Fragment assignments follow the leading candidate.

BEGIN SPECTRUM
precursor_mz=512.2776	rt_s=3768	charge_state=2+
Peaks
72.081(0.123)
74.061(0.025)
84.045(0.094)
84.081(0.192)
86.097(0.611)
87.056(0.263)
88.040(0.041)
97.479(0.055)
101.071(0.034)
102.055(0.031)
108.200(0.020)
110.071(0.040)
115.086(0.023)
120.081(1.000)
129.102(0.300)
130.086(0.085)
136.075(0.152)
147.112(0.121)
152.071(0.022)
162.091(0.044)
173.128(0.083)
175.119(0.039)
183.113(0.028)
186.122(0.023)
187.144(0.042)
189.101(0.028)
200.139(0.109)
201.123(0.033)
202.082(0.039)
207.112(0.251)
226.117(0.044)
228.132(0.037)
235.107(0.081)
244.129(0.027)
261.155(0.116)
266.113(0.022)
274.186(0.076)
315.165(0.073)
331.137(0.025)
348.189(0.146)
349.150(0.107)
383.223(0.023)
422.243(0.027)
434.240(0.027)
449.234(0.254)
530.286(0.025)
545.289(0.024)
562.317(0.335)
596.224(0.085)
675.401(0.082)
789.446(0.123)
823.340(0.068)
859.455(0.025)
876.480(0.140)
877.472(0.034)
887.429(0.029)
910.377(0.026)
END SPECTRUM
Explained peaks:
  74.061 imm. T
  84.081 imm. K-17
  86.097 imm. L/I
  87.056 imm. N
  120.081 imm. F
  129.102 y1-18
  130.086 y1-17
  147.112 y1
  200.139 internal NI-28
  202.082 internal SN
  207.112 a2
  228.132 internal NI
  235.107 b2
  244.129 y2-17
  261.155 y2
  315.165 internal SNI
  331.137 b3-18
  348.189 y3
  349.150 b3
  449.234 y4
  545.289 y5-17
  562.317 y5
  675.401 y6
  789.446 y7
  859.455 y8-17
  876.480 y8
Putative IDs: {"FSNIITSNK": "confident"}
Error: +1.0 ppm | Explained intensity: 76% | Cleavages seen: 8 of 8 | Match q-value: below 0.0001 | Source protein: Lysine-specific permease (LYP1, P32487) | Residues: 4-12 | Residues the ladder does not order: none

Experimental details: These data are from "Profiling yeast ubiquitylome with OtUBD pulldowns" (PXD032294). Species: Saccharomyces cerevisiae. Sample details: material: whole cell lysate, affinity pulldown eluate; medium: YPD; time: mid-exponential phase. The digest was prepared with trypsin. MS used: Q Exactive.